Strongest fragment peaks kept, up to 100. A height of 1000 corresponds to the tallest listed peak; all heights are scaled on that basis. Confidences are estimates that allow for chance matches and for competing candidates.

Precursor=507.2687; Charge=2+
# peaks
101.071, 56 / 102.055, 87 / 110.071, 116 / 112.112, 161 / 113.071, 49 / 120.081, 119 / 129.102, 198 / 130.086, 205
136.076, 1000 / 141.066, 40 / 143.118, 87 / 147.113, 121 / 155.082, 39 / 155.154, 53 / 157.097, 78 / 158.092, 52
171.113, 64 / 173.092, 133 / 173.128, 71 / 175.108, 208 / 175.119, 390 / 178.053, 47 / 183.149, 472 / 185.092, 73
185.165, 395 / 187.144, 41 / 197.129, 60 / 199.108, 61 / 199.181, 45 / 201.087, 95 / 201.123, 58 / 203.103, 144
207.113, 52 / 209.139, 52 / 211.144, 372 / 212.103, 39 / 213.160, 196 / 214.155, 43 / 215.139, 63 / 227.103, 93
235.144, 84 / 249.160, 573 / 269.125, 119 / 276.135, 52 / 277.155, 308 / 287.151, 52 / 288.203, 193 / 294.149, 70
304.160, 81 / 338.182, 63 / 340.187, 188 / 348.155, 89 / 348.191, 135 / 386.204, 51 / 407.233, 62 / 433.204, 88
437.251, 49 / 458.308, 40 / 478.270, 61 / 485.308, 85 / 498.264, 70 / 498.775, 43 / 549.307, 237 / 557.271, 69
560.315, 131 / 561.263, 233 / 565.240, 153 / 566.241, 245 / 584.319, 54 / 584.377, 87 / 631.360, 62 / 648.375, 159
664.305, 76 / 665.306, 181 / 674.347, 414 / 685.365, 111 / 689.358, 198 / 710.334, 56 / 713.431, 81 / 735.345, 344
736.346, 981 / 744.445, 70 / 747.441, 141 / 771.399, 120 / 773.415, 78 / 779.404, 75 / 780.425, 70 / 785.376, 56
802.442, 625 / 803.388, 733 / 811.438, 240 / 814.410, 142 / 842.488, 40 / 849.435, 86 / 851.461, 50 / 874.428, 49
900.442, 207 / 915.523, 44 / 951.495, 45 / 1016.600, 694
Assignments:
  147.11 y1
  294.15 y2
  407.23 y3
  478.27 y4
  549.31 y5
  648.38 y6
  811.44 y7
  203.10 b2
  129.10 y1-H2O
  130.09 y1-NH3
  485.31 y5-CH4SO
  584.38 y6-CH4SO
  747.44 y7-CH4SO
  185.09 b2-H2O
  348.16 b3-H2O
  175.11 a2
  498.26 precursor-H2O++
  136.08 Imm-Y
Leading candidate: TTYVAALM[Oxidation]K
Estimated probability: 99%
Alternatives: -
Modifications: oxidation on M8; Error: -3.4 ppm; Matched intensity: 21%; Precursor neutral mass: 1012.523 Da

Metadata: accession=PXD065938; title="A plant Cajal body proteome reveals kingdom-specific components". The sample under study is from Nicotiana benthamiana. Sample conditions: material: leaf nuclear fractions and isolated Cajal bodies; extract: fluorescence-activated sorted nuclei and particles, crosslink reversed; method: label-free, Orbitrap Exploris 480, top20 HCD; pooled peak list. Enzyme used for proteolysis: trypsin. These are deconvoluted peaks, so an ion of higher charge, the precursor included, can appear at its 1+ m/z.